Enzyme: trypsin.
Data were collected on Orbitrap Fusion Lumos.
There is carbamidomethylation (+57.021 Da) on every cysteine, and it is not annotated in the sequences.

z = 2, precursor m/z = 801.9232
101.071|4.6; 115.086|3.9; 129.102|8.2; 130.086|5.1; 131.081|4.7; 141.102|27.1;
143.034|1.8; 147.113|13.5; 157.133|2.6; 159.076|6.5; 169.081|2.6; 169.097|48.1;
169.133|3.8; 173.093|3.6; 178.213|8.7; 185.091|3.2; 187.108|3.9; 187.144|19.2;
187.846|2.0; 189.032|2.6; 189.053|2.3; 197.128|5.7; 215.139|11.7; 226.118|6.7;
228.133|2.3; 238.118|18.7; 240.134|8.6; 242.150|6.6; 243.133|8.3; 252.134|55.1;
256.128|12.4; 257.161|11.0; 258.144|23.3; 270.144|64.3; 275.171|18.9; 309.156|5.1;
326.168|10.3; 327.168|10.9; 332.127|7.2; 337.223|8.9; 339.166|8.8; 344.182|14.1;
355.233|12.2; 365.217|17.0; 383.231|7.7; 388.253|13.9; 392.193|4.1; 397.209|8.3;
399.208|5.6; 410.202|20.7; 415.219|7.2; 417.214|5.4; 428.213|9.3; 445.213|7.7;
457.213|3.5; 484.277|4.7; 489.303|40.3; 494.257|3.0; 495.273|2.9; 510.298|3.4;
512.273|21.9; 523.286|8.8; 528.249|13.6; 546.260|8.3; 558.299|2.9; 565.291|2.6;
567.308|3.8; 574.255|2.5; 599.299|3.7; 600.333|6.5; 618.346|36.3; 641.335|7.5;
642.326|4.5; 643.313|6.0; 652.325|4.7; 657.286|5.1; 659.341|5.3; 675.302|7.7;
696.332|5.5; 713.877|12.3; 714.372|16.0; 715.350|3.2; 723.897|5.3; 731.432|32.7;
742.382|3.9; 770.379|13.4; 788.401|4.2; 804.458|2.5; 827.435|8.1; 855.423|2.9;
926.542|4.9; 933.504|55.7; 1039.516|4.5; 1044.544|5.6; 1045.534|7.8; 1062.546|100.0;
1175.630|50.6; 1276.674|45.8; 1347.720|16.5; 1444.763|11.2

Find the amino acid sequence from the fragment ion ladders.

Precursor m/z 801.9232 at 2+ works out to 1601.832 Da neutral mass.

y ions, from the C-terminus, starting at water plus a proton (19.018):
y1 147.113: +128.095 = K
y2 275.171: +128.058 = Q
y3 388.253: +113.082 = L/I
y4 489.303: +101.050 = T
y5 618.346: +129.043 = E
y6 731.432: +113.086 = L/I
y8 933.504: +202.072 = maybe A + M, or D + S; order not shown
y9 1062.546: +129.042 = E
y10 1175.630: +113.084 = L/I
y11 1276.674: +101.044 = T
y12 1347.720: +71.046 = A
y13 1444.763: +97.043 = P
Gap between the last y ion and the whole peptide (MH+): 158.08 = maybe A + S, or G + T; order not shown

The b-ion series, read from the N-terminus, with a start of 1.007 (one proton):
b2 159.076: +158.069 = maybe A + S, or G + T; order not shown
b3 256.128: +97.052 = P
b4 327.168: +71.040 = A
b5 428.213: +101.045 = T

Putting the steps together: <158.069>PATLE<202.072>LETLQK. This is not a full sequence. L stands for leucine or isoleucine, which have the same mass.

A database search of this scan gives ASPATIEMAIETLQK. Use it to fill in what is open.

158.069 Da is AS, whose residues add up to 158.069.
202.072 Da is MA, whose residues add up to 202.078.
Whole peptide: calculated 1601.833 Da, measured 1601.832.

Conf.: 99%
What each peak is:
147.113,y1
275.171,y2
388.253,y3
489.303,y4
618.346,y5
731.432,y6
933.504,y8
1062.546,y9
1175.630,y10
1276.674,y11
1347.720,y12
1444.763,y13
159.076,b2
256.128,b3
327.168,b4
428.213,b5
129.102,y1-18
130.086,y1-17
257.161,y2-18
258.144,y2-17
600.333,y5-18
1044.544,y9-18
1045.534,y9-17
713.877,y13-18(2+)
714.372,y13-17(2+)
238.118,b3-18
309.156,b4-18
410.202,b5-18
523.286,b6-18
652.325,b7-18
131.081,a2
228.133,a3
141.102,PA-28 internal
169.097,PA internal
173.093,AT internal
185.091,SP internal
187.144,TI-28 internal
197.128,TI-18 internal
215.139,TI internal
242.150,LQ internal
243.133,IE internal
252.134,PAT-18 internal
270.144,PAT internal
326.168,TIE-18 internal
332.127,EMA internal
344.182,TIE internal
383.231,PATI internal
415.219,ATIE internal
445.213,IEMA internal
512.273,PATIE internal
643.313,PATIEM internal
101.071,imm(Q)